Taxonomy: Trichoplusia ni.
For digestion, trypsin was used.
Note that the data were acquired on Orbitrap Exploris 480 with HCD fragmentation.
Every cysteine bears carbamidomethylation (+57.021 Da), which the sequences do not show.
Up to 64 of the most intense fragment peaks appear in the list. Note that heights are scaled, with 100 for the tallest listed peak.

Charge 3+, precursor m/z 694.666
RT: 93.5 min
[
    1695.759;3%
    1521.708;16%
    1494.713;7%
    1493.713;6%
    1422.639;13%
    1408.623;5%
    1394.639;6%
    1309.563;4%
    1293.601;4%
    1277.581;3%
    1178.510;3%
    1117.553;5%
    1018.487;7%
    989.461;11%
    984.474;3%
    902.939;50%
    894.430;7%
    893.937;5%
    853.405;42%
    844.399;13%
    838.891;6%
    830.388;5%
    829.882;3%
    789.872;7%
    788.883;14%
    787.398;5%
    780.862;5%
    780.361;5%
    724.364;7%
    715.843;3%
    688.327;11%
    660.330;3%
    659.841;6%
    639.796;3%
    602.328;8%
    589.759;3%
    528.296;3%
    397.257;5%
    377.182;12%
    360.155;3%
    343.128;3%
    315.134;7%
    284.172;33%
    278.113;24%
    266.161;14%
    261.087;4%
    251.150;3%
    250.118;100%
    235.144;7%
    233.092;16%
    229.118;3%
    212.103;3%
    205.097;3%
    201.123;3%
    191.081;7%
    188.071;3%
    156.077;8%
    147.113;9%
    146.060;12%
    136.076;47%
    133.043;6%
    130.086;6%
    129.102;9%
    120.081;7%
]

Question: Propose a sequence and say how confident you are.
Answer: {"NYVEEEDRFLVCMLHK": "99%"}

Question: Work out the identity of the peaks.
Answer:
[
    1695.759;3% ?
    1521.708;16% ?
    1494.713;7% ?
    1493.713;6% ?
    1422.639;13% ?
    1408.623;5% ?
    1394.639;6% ?
    1309.563;4% ?
    1293.601;4% ?
    1277.581;3% b10-H2O
    1178.510;3% ?
    1117.553;5% ?
    1018.487;7% ?
    989.461;11% ?
    984.474;3% y15++
    902.939;50% y14++
    894.430;7% y14-NH3++
    893.937;5% y14-H2O++
    853.405;42% y13++
    844.399;13% y13-H2O++
    838.891;6% ?
    830.388;5% ?
    829.882;3% ?
    789.872;7% ?
    788.883;14% y12++
    787.398;5% y6
    780.862;5% ?
    780.361;5% ?
    724.364;7% y11++
    715.843;3% y11-NH3++
    688.327;11% y5
    660.330;3% ?
    659.841;6% y10++
    639.796;3% ?
    602.328;8% y9++
    589.759;3% ?
    528.296;3% y4
    397.257;5% y3
    377.182;12% b3
    360.155;3% b3-NH3
    343.128;3% ?
    315.134;7% ?
    284.172;33% y2
    278.113;24% b2
    266.161;14% y2-H2O
    261.087;4% b2-NH3
    251.150;3% int LH
    250.118;100% a2
    235.144;7% ?
    233.092;16% ?
    229.118;3% int VE
    212.103;3% ?
    205.097;3% ?
    201.123;3% int VE-CO
    191.081;7% ?
    188.071;3% ?
    156.077;8% ?
    147.113;9% y1
    146.060;12% ?
    136.076;47% Y immonium
    133.043;6% C(cam) immonium
    130.086;6% y1-NH3
    129.102;9% y1-H2O
    120.081;7% F immonium
]

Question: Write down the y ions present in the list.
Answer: y1, y2, y3, y4, y5, y6, y9, y10, y11, y12, y13, y14 and y15.